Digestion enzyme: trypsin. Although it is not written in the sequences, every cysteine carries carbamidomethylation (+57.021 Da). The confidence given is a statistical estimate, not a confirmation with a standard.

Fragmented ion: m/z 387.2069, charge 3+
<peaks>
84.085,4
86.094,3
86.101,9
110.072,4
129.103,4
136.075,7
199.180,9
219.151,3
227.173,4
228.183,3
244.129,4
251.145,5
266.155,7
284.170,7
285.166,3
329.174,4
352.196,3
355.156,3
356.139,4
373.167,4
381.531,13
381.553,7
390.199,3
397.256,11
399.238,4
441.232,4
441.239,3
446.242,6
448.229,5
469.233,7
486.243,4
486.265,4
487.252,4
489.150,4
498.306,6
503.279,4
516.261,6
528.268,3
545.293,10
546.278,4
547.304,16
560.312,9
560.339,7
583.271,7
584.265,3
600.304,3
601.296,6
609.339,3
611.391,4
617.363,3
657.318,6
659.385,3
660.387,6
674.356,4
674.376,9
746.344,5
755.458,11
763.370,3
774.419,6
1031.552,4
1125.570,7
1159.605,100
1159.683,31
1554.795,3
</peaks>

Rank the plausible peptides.
KDEINYIHK [99%]

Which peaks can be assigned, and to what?
86.094 -> immonium L/I; 110.072 -> immonium H; 129.103 -> y1-H2O; 136.075 -> immonium Y; 244.129 -> b2; 284.170 -> y2; 329.174 -> y5-NH3²⁺; 355.156 -> b3-H2O; 356.139 -> b3-NH3; 373.167 -> b3; 381.531 -> prec-NH3³⁺; 397.256 -> y3; 469.233 -> b4-NH3; 486.265 -> b4; 516.261 -> y8²⁺; 560.312 -> y4; 583.271 -> b5-NH3; 584.265 -> b5-NH3 13C; 600.304 -> b5; 657.318 -> y5-NH3; 674.356 -> y5; 746.344 -> b6-NH3; 763.370 -> b6; 1031.552 -> y8; 1159.605 -> prec

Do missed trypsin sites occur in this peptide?
Missed sites: 1, after K1.

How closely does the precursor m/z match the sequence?
From the calculated m/z, 387.2084, an error of -3.8 ppm follows.

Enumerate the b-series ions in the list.
b2, b3, b4, b5 and b6.

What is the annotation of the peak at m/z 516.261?
That peak, m/z 516.261, is y8²⁺: the last 8 residues (DEINYIHK), charge 2+.